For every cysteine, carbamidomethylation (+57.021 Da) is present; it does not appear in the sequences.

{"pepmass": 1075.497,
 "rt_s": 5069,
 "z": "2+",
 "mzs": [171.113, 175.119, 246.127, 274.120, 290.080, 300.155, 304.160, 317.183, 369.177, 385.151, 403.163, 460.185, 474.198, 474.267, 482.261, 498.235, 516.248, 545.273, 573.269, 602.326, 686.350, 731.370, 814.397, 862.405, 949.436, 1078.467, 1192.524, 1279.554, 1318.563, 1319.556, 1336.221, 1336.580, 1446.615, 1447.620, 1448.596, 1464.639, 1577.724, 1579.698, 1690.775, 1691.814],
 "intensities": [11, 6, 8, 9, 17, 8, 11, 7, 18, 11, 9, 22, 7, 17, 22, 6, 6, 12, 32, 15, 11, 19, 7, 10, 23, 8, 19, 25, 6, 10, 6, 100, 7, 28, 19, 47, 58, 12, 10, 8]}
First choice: AVECIIQGSNESMEQGLER
Certainty: firm, 99%
Mods: only the fixed ones
Molecular formula: C86H144N26O34S2
Monoisotopic mass: 2148.9780 Da
Observed mass: 2148.979 Da
Annotated peaks:
mz,ion
175.12,y1
304.16,y2
474.27,y4
602.33,y5
731.37,y6
862.41,y7
949.44,y8
1078.47,y9
1192.52,y10
1279.55,y11
1336.58,y12
1464.64,y13
1577.72,y14
1690.78,y15
171.11,b2
300.16,b3
460.19,b4
573.27,b5
686.35,b6
814.40,b7
1318.56,y12-H2O
1319.56,y12-NH3
1446.62,y13-H2O
1447.62,y13-NH3
545.27,a5
246.13,internal CI-CO
274.12,internal CI
290.08,internal EC
385.15,internal ECI-H2O
403.16,internal ECI
516.25,internal ECII

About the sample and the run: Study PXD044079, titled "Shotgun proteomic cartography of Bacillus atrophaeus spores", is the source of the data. Sample source (organism): Bacillus atrophaeus ATCC 9372. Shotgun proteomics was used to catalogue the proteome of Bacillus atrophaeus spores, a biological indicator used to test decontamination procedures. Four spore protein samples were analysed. Sample conditions: strain: ATCC 9372; material: spores; extract: SDS-PAGE single band, trypsin digest. The enzyme used for digestion was trypsin. MS used: Q Exactive HF.